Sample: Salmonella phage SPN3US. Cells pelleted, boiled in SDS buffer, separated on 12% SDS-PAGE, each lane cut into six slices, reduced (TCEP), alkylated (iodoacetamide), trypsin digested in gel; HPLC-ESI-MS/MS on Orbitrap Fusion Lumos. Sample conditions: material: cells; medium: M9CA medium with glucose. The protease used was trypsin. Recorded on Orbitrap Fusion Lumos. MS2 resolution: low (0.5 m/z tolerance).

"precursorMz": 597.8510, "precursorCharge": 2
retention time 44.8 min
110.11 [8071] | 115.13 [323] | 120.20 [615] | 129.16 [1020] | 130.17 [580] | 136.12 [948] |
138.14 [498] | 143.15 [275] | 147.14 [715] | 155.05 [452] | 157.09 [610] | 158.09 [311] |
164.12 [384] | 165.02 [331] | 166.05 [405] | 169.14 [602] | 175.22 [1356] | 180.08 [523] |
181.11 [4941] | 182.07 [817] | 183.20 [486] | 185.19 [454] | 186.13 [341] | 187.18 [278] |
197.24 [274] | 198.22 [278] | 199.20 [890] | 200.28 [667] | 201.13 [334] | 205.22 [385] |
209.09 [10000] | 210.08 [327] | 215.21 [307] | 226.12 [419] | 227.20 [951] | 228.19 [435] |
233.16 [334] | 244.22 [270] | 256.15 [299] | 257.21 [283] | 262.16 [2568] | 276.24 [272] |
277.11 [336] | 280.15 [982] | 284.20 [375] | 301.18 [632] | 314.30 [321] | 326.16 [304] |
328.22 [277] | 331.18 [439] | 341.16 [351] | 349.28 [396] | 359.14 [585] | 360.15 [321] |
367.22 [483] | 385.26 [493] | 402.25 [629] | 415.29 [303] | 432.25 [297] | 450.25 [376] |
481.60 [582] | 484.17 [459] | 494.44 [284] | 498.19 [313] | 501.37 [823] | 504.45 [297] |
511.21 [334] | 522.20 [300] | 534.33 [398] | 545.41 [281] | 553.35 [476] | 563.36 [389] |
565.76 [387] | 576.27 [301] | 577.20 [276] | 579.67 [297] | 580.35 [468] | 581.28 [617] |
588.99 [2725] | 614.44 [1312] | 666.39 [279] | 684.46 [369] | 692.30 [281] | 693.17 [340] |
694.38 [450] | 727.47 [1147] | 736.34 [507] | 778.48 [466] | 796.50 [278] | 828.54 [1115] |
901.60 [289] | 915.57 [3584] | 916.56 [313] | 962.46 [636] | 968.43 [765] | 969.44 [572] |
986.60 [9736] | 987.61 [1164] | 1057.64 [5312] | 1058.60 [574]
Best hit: HAASTLLVAGVR (confidence 99%)
Mods: none
Chemical formula: C52H91N17O15
Calculated mass: 1193.6881 Da
Explained intensity: 57%
Backbone bonds with an ion: 10 of 11
Peak identities: y1-H2O+ = 157.09 | y1+ = 175.22 | a2+ = 181.11 | b2+ = 209.09 | y2-H2O+ = 256.15 | b3-H2O+ = 262.16 | b3+ = 280.15 | y3+ = 331.18 | b4+ = 367.22 | y4-NH3+ = 385.26 | y4+ = 402.25 | b5-H2O+ = 450.25 | y5+ = 501.37 | b6-H2O+ = 563.36 | b6+ = 581.28 | precursor-H2O++ = 588.99 | y6+ = 614.44 | b7+ = 694.38 | y7+ = 727.47 | y8+ = 828.54 | y9+ = 915.57 | y9+ M+1 = 916.56 | y10+ = 986.60 | y10+ M+1 = 987.61 | y11+ = 1057.64 | y11+ M+1 = 1058.60